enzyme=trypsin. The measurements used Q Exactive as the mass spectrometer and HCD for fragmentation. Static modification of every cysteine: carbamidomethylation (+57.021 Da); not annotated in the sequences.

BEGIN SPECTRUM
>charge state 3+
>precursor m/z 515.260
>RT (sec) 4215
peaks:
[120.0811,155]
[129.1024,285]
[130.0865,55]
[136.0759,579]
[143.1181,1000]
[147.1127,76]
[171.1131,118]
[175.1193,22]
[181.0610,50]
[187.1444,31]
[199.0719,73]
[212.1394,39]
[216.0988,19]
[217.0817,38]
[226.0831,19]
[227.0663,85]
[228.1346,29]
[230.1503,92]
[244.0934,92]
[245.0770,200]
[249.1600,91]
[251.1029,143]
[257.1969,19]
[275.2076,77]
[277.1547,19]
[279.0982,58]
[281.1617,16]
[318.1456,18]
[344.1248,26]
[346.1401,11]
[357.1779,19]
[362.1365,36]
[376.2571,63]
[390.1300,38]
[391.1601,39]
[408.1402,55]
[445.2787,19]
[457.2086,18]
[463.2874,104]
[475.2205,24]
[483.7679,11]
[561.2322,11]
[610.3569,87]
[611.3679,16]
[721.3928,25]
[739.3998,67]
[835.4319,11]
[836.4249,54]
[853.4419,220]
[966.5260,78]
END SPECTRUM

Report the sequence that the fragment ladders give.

The 3+ precursor ion, m/z 515.260, has neutral mass 1542.758 Da.

Starting from water plus a proton (19.018), the y series reads from the C-terminus:
y1 147.1127: +128.0949 = K
y2 275.2076: +128.0949 = K
y3 376.2571: +101.0495 = T
y4 463.2874: +87.0303 = S
y5 610.3569: +147.0695 = F
y6 739.3998: +129.0429 = E
y7 853.4419: +114.0421 = N
y8 966.5260: +113.0841 = L/I
Gap between the last y ion and the whole peptide (MH+): 577.24 = unidentified residues

That gives <gap 577.24>LNEFSTKK; these steps do not settle the rest. L = Leu or Ile.

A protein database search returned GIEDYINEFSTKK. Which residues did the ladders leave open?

GIEDY weighs 577.238, for the gap of 577.24.
Calculated mass 1542.757 Da; observed 1542.758 Da.

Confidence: 0.99
Annotated peaks: 120.0811 is F immonium, 129.1024 is y1-H2O, 130.0865 is y1-NH3, 136.0759 is Y immonium, 143.1181 is a2, 147.1127 is y1, 171.1131 is b2, 212.1394 is int TK-H2O, 216.0988 is int NE-CO, 217.0817 is int ED-CO, 226.0831 is int NE-H2O, 227.0663 is int ED-H2O, 228.1346 is int IN, 230.1503 is int TK, 244.0934 is int NE, 245.0770 is int ED, 249.1600 is int YI-CO, 251.1029 is int DY-CO, 257.1969 is y2-H2O, 275.2076 is y2, 277.1547 is int YI, 279.0982 is int DY, 357.1779 is int INE, 376.2571 is y3, 390.1300 is int EDY-H2O, 391.1601 is int NEF, 408.1402 is int EDY, 445.2787 is y4-H2O, 463.2874 is y4, 483.7679 is y8^2, 610.3569 is y5, 721.3928 is y6-H2O, 739.3998 is y6, 835.4319 is y7-H2O, 853.4419 is y7, 966.5260 is y8